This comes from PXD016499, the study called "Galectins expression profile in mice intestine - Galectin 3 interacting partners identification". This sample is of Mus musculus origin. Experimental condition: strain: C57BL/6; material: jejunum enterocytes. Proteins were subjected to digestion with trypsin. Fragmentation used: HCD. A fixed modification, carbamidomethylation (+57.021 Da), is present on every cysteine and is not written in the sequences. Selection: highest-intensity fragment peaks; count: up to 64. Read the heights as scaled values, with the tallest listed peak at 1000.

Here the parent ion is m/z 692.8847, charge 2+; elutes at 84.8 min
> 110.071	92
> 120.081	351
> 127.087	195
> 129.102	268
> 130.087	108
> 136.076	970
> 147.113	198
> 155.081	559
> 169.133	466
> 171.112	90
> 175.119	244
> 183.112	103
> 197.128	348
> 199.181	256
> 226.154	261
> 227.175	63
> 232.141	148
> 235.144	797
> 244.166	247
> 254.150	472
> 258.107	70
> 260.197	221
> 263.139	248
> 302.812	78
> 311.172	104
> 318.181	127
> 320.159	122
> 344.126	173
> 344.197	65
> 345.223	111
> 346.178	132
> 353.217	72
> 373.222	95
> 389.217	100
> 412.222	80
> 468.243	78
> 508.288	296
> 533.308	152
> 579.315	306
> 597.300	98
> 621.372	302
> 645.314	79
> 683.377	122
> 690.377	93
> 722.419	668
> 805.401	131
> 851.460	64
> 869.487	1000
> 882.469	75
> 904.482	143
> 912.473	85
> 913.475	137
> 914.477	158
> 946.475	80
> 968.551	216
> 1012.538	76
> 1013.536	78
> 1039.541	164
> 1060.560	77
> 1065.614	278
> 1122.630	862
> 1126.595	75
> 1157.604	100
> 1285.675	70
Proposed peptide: VYGPVFTLYLGR - 99%
Molecular formula: C68H101N15O16 | Calculated mass: 1383.7551 Da | Precursor error: -0.2 ppm | Matched intensity: 64% | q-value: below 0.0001 | Species: Mus musculus | Measured neutral mass: 1383.755 Da | Order not shown by the fragments: V1-Y2
Annotated peaks: 120.081 = Imm-F | 127.087 = internal GP-CO | 136.076 = Imm-Y | 155.081 = internal GP | 169.133 = internal PV-CO | 171.112 = internal LG | 175.119 = y1 | 197.128 = internal PV | 232.141 = y2 | 235.144 = a2 | 254.150 = internal GPV | 263.139 = b2 | 320.159 = b3 | 344.197 = internal PVF | 345.223 = y3 | 508.288 = y4 | 533.308 = y9^2 | 621.372 = y5 | 722.419 = y6 | 869.487 = y7 | 968.551 = y8 | 1065.614 = y9 | 1122.630 = y10